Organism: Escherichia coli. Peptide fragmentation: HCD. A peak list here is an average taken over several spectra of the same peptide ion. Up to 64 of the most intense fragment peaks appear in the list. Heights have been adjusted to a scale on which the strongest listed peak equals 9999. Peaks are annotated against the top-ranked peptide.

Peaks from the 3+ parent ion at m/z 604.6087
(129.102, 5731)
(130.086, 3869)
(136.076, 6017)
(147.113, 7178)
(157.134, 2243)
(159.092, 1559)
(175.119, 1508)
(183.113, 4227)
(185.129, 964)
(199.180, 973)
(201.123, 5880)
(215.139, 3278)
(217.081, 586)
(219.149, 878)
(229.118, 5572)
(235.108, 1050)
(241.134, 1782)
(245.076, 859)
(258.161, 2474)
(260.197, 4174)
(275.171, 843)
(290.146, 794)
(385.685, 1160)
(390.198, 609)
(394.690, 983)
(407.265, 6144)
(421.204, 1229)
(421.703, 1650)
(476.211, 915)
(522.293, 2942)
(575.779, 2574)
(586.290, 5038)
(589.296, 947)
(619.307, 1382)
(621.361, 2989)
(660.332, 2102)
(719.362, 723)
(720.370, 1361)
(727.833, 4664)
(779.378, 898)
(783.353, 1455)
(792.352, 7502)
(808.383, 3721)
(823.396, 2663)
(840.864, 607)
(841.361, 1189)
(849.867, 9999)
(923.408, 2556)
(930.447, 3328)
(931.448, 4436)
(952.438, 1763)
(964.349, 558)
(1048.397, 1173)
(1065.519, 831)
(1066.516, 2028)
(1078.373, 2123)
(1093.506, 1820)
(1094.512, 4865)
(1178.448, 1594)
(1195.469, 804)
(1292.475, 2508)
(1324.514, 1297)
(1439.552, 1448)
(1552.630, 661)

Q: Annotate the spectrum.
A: y1-H2O at 129.102; y1-NH3 at 130.086; y1 at 147.113; a2 at 201.123; int(DE-CO) at 217.081; b2 at 229.118; int(DE) at 245.076; y2 at 260.197; y3 at 407.265; y4 at 522.293; y10++ at 619.307; y5 at 621.361; y6-NH3 at 719.362; y12++ at 727.833; y13-H2O++ at 783.353; y13++ at 792.352; y14-H2O++ at 840.864; y14-NH3++ at 841.361; y14++ at 849.867; b13 at 1552.630

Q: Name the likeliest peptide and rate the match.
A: LDEGC(+57.02)TERDDVN(+0.98)FLK (0.99)

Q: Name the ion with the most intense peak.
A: m/z 849.867 is identified as y14++, representing the last 14 residues (DEGCTERDDVNFLK), charge 2+.

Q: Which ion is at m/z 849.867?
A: Peak m/z 849.867 -> y14++: the last 14 residues (DEGCTERDDVNFLK), charge 2+.

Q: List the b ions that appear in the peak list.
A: b2 and b13.